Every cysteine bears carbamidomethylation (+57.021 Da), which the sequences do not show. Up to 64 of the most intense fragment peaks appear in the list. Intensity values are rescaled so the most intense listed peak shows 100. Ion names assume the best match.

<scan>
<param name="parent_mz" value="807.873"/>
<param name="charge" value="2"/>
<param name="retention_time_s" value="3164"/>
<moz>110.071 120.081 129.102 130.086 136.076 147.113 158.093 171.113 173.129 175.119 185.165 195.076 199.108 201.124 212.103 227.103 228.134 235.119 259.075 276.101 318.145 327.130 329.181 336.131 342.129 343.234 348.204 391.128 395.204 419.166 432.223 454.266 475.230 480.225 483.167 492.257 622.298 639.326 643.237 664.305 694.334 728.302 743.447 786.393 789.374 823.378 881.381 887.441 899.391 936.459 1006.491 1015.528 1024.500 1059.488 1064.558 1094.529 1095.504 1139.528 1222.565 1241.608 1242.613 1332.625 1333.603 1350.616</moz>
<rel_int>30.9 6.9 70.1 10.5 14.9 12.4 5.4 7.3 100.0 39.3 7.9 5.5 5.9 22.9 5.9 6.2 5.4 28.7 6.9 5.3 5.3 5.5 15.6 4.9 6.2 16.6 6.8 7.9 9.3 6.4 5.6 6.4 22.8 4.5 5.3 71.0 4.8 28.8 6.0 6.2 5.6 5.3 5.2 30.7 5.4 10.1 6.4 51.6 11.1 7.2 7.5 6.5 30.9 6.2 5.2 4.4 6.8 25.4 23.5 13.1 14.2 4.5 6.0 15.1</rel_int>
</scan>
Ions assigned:
173.129 → a2
492.257 → y4
887.441 → y7
175.119 → y1
110.071 → Imm-H
1024.500 → y8
786.393 → y6
639.326 → y5
1139.528 → y9
1222.565 → y10-CH4SO
201.124 → b2
475.230 → y4-NH3
329.181 → b3
1350.616 → y11-CH4SO
136.076 → Imm-Y
395.204 → y3
391.128 → int QM(ox)D
1006.491 → y8-H2O
120.081 → Imm-F
664.305 → b6-CH4SO
1059.488 → b9-CH4SO
158.093 → y1-NH3
228.134 → int VQ
276.101 → int QM(ox)
318.145 → int PGY
728.302 → b6
622.298 → y5-NH3
ID: TVQM(ox)DHTFFPGYR
Match confidence: 99%
Modifications: oxidation on M4 | Formula: C73H103N19O21S | Source protein: Xanthine dehydrogenase/oxidase (XDH, P47989) | Location: 382-394 | Neutral mass: 1613.731 Da

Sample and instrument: Sample origin: Homo sapiens. Conditions of this sample: clinical group: histologically normal; time: adult; material: liver; extract: basic reversed-phase peptide fractionation; method: basic reversed-phase fractionation, LTQ Orbitrap Elite; fraction: 18. Proteins were proteolysed with trypsin. For these spectra the fragmentation method was HCD.